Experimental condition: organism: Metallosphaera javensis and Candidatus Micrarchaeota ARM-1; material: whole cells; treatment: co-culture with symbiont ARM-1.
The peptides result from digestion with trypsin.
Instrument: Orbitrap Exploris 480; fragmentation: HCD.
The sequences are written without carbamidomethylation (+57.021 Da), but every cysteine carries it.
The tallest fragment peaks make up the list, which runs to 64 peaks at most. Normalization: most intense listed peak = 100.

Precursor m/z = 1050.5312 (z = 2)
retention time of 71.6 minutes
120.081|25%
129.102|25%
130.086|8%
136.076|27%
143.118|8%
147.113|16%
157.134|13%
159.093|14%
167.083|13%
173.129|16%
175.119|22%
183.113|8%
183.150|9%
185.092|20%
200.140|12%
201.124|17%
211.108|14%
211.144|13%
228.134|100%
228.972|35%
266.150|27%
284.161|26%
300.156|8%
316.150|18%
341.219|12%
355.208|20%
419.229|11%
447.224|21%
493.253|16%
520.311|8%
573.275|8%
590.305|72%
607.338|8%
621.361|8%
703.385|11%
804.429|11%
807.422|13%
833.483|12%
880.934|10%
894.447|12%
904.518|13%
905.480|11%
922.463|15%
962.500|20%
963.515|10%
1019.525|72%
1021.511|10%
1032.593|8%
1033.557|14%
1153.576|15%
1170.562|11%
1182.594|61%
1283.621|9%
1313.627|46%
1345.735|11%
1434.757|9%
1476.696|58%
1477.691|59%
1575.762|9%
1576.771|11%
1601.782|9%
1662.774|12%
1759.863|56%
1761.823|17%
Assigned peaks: 228.134 b2, 590.305 y5, 1019.525 y10, 1182.594 y11, 1477.691 y13 M+1, 1476.696 y13, 1759.863 y16, 1313.627 y12, 136.076 Imm-Y, 266.150 int PSV-H2O, 284.161 int PSV, 120.081 Imm-F, 175.119 y1, 447.224 int PSVY, 185.092 int PS, 962.500 y9, 1761.823 b17-NH3, 493.253 y4, 211.108 b2-NH3, 211.144 int IP, 167.083 int PS-H2O, 1662.774 y15, 341.219 b3, 200.140 a2, 905.480 y8, 804.429 y7, 1576.771 y14 M+1, 703.385 y6, 183.150 int IP-CO, 1575.762 y14, 573.275 y5-NH3, 607.338 b6-NH3
Putative peptide: LNIPSVYMYGGTTLPGNFR
Estimated confidence: 0.99
Runners-up: nothing close
Mods: none; Molecular formula: C96H146N24O27S; Matched intensity: 68%; Cleavages seen: 15 of 18; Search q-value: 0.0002; Precursor neutral mass: 2099.048 Da; Residues whose order the peaks leave open: L1-N2, G16-F18